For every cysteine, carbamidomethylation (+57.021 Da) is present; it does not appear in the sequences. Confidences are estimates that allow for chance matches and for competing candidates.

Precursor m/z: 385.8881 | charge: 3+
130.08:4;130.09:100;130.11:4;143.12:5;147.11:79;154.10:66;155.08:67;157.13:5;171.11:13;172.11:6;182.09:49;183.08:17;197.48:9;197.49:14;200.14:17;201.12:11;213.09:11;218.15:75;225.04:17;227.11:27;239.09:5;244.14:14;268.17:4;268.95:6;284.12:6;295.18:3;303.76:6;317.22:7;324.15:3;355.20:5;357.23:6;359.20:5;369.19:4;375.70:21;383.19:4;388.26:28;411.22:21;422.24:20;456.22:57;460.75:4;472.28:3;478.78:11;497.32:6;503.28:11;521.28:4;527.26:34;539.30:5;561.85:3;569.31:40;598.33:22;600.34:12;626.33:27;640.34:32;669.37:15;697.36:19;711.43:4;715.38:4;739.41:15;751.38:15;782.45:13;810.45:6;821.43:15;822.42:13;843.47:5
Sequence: QAISRPDAVAK (99%)
Modifications: none
Elemental formula: C49H86N16O16
Error: +1.5 ppm
Matched intensity: 59%
Cleavages seen: 8 of 10
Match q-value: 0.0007
Source protein: Ig mu chain C region (IGHM, A0A3Q2H908)
Protein positions: 443-453
Organism: Equus caballus
Measured neutral mass: 1154.642 Da
Residues whose order the peaks leave open: Q1-A2, S4-R5
Fragment matches:
| m/z | ion |
|---|---|
| 147.11 | y1 |
| 218.15 | y2 |
| 317.22 | y3 |
| 388.26 | y4 |
| 503.28 | y5 |
| 600.34 | y6 |
| 843.47 | y8 |
| 422.24 | y8 2+ |
| 478.78 | y9 2+ |
| 130.09 | y1-NH3 |
| 200.14 | y2-H2O |
| 201.12 | y2-NH3 |
| 739.41 | y7-NH3 |
| 182.09 | b2-H2O |
| 183.08 | b2-NH3 |
| 295.18 | b3-H2O |
| 383.19 | b4-NH3 |
| 539.30 | b5-NH3 |
| 751.38 | b7-NH3 |
| 375.70 | b7-H2O 2+ |
| 821.43 | b8-H2O |
| 822.42 | b8-NH3 |
| 411.22 | b8-H2O 2+ |
| 460.75 | b9-H2O 2+ |
| 172.11 | a2 |
| 143.12 | int AV-CO |
| 171.11 | int AV |
| 213.09 | int PD |
| 244.14 | int SR |
| 284.12 | int PDA |
| 357.23 | int ISR |
| 369.19 | int RPD |
| 456.22 | int SRPD |

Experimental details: Derived from Equus caballus. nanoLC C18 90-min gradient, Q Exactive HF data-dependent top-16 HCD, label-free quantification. Experimental condition: material: dental pulp of cheek tooth; extract: guanidine hydrochloride extract. The proteins had been digested by trypsin. What were the spectra measured on? Q Exactive HF.